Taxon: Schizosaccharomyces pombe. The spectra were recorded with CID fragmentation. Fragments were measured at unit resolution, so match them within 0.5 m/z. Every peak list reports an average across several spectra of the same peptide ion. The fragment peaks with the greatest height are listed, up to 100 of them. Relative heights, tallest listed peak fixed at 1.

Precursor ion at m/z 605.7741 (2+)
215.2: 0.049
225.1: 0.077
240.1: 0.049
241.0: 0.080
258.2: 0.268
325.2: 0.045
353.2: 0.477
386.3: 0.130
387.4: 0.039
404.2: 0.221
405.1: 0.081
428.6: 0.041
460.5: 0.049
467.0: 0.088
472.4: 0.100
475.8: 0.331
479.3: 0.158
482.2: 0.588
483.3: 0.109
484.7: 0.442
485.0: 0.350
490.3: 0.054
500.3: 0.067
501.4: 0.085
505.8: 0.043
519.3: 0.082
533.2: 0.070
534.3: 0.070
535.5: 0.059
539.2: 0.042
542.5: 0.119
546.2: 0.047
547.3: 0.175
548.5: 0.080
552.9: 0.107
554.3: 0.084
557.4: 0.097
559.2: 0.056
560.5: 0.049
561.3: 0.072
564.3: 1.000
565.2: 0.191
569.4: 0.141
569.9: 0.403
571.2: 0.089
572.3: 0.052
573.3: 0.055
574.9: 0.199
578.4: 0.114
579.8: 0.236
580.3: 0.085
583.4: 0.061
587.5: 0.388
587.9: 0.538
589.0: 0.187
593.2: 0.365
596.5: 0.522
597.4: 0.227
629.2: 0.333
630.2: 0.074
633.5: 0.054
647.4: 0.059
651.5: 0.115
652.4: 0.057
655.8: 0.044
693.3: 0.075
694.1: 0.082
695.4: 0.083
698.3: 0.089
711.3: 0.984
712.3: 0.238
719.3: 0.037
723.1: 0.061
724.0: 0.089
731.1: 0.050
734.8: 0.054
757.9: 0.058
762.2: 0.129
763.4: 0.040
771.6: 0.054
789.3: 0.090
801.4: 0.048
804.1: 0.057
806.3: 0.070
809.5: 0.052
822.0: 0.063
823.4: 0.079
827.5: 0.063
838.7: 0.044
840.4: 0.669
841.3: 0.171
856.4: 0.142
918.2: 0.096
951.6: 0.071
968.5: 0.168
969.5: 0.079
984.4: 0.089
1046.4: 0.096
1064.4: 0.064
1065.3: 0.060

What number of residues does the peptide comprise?
Number of residues: 9.

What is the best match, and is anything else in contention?
ELQEFC(cam)EQK 99%

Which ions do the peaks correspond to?
y4 564.3
y5 711.3
y6 840.4
prec-H2O 2+ 596.5
b3-H2O 353.2
y7 2+ 484.7
y2-NH3 258.2
y5 isotope 712.3
y3 404.2
y4 isotope 565.2
y4-NH3 547.3
y6 isotope 841.3
y7 968.5
b8-H2O 1046.4
b6-H2O 789.3
y3 isotope 405.1
y6-NH3 823.4
y7 isotope 969.5
b2-H2O 225.1
y5-H2O 693.3
b4 500.3
b8 1064.4
b5 647.4
a2 215.2
y4-H2O 546.2

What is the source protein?
Alpha-1,3/1,6-mannosyltransferase alg2 (alg2, Q96WW6), residues 278 to 286.